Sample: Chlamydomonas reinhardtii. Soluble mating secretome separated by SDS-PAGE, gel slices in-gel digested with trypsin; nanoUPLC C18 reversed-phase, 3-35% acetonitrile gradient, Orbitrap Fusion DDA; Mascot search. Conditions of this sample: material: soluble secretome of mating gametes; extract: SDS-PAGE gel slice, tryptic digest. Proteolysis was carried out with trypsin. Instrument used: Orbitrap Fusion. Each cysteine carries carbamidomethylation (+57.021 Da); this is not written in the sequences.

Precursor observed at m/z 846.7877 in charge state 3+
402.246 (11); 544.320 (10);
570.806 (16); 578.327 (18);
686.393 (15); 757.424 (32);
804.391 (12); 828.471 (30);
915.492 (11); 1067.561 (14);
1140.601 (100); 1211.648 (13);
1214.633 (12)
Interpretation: APPAGAIPFTSGFLAPGASAAAAAAGAVR
Match confidence: 0.90
Other candidates: nothing close
Chemical formula: C115H180N32O33
Theoretical neutral mass: 2537.3391 Da
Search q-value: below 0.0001
Species: Chlamydomonas reinhardtii
Order taken from the database: A1-I7, P8-G12, P16-A18, G26-R29
Assignments: 402.246 = y4, 544.320 = y6, 686.393 = y8, 757.424 = y9, 828.471 = y10, 915.492 = y11, 1140.601 = y14, 570.806 = y14^2, 1211.648 = y15, 578.327 = b7, 1067.561 = b12, 1214.633 = b13